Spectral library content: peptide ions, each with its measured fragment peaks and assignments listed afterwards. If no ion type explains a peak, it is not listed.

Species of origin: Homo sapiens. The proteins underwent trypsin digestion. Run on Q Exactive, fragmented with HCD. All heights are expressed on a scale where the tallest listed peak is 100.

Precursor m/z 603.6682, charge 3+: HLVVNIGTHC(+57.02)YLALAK
mz 110.0716 abund 100 <imm H>
mz 129.1023 abund 43 <y1-H2O>
mz 130.0863 abund 33 <y1-NH3>
mz 136.0758 abund 23 <imm Y>
mz 147.1125 abund 32 <y1>
mz 185.1650 abund 9 <int LV-CO>
mz 200.1396 abund 11 <y2-H2O>
mz 201.1229 abund 25 <y2-NH3>
mz 213.1602 abund 13 <int LV>
mz 214.1186 abund 5 <int VN>
mz 218.1496 abund 24 <y2>
mz 223.1551 abund 52 <a2>
mz 228.1338 abund 4 <int NI>
mz 251.1501 abund 60 <b2>
mz 331.2316 abund 4 <y3>
mz 332.2069 abund 17 <b3-H2O>
mz 350.2169 abund 9 <b3>
mz 563.3307 abund 12 <b5>
mz 566.2921 abund 5 <b10²⁺>
mz 566.7906 abund 5 <b10²⁺ 13C>
mz 704.3715 abund 5 <b12²⁺>
Match probability: 99%

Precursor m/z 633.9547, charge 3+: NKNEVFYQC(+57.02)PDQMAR
mz 120.0811 abund 54 <imm F>
mz 133.0429 abund 13 <imm C(cam)>
mz 136.0757 abund 100 <imm Y>
mz 158.0918 abund 4 <y1-NH3>
mz 175.1192 abund 37 <y1>
mz 185.0921 abund 5 <int PD-CO>
mz 213.0868 abund 5 <int PD>
mz 226.1188 abund 6 <b2-NH3>
mz 243.1447 abund 6 <b2>
mz 244.0934 abund 6 <int NE>
mz 246.1556 abund 4 <y2>
mz 283.1440 abund 24 <int FY-CO>
mz 289.0971 abund 2 <int QC(+57.02)>
mz 292.1294 abund 20 <int YQ>
mz 311.1382 abund 14 <int FY>
mz 341.1456 abund 3 <int PDQ>
mz 343.1615 abund 5 <int NEV>
mz 359.1703 abund 13 <y6²⁺>
mz 377.1968 abund 4 <y3>
mz 430.1796 abund 4 <y7-H2O²⁺>
mz 439.1913 abund 4 <y7²⁺>
mz 486.2278 abund 3 <b4>
mz 487.2428 abund 4 <y4-H2O>
mz 488.2285 abund 4 <y4-NH3>
mz 494.2143 abund 4 <y8-H2O²⁺>
mz 505.2543 abund 39 <y4>
mz 585.2985 abund 5 <b5>
mz 620.2820 abund 6 <y5>
mz 717.3358 abund 60 <y6>
mz 732.3644 abund 12 <b6>
mz 877.3729 abund 10 <y7>
Match probability: 99%

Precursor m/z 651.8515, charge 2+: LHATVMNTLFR
mz 110.0716 abund 85 <imm H>
mz 120.0811 abund 34 <imm F>
mz 158.0926 abund 13 <y1-NH3>
mz 175.1189 abund 42 <y1>
mz 223.1549 abund 27 <a2>
mz 251.1499 abund 100 <b2>
mz 304.1744 abund 9 <b3-H2O>
mz 305.1589 abund 4 <y2-NH3>
mz 322.1872 abund 27 <b3>
mz 781.4022 abund 4 <y6>
mz 880.4684 abund 9 <y7>
mz 981.5133 abund 15 <b9>
mz 1052.5553 abund 30 <y9>
Match probability: 99%